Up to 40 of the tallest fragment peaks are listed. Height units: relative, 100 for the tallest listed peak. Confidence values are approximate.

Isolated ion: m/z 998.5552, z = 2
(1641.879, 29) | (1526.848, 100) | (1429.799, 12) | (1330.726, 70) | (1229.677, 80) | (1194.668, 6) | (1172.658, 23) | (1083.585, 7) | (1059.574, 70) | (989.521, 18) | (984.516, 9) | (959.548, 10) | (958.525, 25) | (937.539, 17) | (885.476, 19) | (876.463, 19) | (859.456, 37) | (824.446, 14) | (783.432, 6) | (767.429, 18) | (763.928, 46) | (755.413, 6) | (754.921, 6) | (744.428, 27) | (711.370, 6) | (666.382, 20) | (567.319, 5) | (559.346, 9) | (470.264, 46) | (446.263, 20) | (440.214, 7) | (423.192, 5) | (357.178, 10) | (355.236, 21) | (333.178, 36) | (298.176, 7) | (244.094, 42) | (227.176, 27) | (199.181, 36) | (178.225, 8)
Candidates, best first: {"LIQDPVTGLTVN[+0.9840]GQIIGEK": "very high, 99%"}
Modifications: deamidation on N12 | Theoretical neutral mass: 1995.0888 Da | Error: +3.5 ppm | Intensity explained: 91% | Neutral mass: 1995.096 Da | Residues whose order the peaks leave open: G13-Q14, G17-K19
Annotation: 199.181 a2, 227.176 b2, 244.094 int QD, 298.176 int PVT, 333.178 y3, 355.236 b3, 357.178 int IQD, 440.214 int QDPV, 446.263 y4, 470.264 b4, 559.346 y5, 567.319 b5, 666.382 b6, 744.428 y7, 754.921 y15-18^2+, 755.413 y15-17^2+, 763.928 y15^2+, 767.429 b7, 859.456 y8, 876.463 y17-18^2+, 885.476 y17^2+, 937.539 b9, 958.525 y9, 1059.574 y10, 1172.658 y11, 1229.677 y12, 1330.726 y13, 1429.799 y14, 1526.848 y15, 1641.879 y16

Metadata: Enzymatic digestion was performed using trypsin. For these measurements the instrument was Orbitrap Fusion Lumos and fragmentation was done by HCD.